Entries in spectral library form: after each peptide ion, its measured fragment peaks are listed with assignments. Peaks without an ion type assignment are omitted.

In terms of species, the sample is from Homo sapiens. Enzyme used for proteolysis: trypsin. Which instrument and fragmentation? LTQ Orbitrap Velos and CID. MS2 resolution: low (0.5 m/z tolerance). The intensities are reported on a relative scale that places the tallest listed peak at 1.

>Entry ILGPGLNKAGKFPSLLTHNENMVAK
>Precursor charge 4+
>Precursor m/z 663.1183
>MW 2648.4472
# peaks
227.4:0.02 <b2>
485.6:0.02 <y13(3+)>
598.9:0.03 <b12(2+)>
635.2:0.13 <y11(2+)>
691.5:0.04 <y6>
727.6:0.10 <y13(2+)>
757.5:0.04 <y21(3+)>
802.8:0.12 <y23-H2O(3+)>
805.4:0.03 <y7>
806.4:0.01 <y7 13C>
808.6:1.00 <y23(3+)>
846.5:0.26 <y24(3+) or b9-H2O>
Confidence: high

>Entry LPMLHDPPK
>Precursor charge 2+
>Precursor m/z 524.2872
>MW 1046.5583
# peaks
244.2:0.10 <y2>
341.3:0.96 <y3>
342.3:0.16 <b3>
467.8:0.19 <y8(2+)>
592.4:0.06 <b5>
706.4:0.03 <y6>
707.4:1.00 <b6>
708.4:0.32 <b6 13C>
837.5:0.04 <y7>
838.6:0.03 <y7 13C>
916.6:0.03 <y8-H2O>
Confidence: high

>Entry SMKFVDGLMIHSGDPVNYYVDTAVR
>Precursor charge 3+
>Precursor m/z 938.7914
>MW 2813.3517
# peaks
446.4:0.20 <y4>
476.3:0.08 <b4-H2O>
494.3:0.19 <b4>
593.4:0.12 <b5>
630.3:0.07 <b11(2+)>
649.0:0.11 <y11(2+)>
660.4:0.23 <y6>
661.5:0.08 <y6 13C>
708.2:0.23 <b6>
709.3:0.07 <b6 13C>
760.1:0.54 <b14(2+)>
823.5:0.41 <y7>
824.5:0.11 <y7 13C>
847.1:0.32 <y15(2+)>
866.3:0.52 <y23(3+)>
878.6:0.10 <b8>
903.6:0.10 <y16(2+)>
969.1:0.20 <y17(2+)>
986.4:0.15 <y8>
987.4:0.11 <y8 13C>
996.6:0.12 <b18(2+)>
1009.5:0.10 <b9>
1010.7:0.07 <b9 13C>
1025.4:0.13 <y18(2+)>
1054.1:1.00 <y19(2+)>
1100.4:0.41 <y9>
1101.5:0.11 <y9 13C>
1161.4:0.66 <y21(2+)>
1185.2:0.15 <b21(2+)>
1234.7:0.74 <y22(2+)>
1296.5:0.62 <y11>
1297.5:0.42 <y11 13C>
1468.7:0.13 <y13>
1469.8:0.07 <y13 13C>
1518.7:0.12 <b14>
1555.7:0.10 <y14>
Confidence: high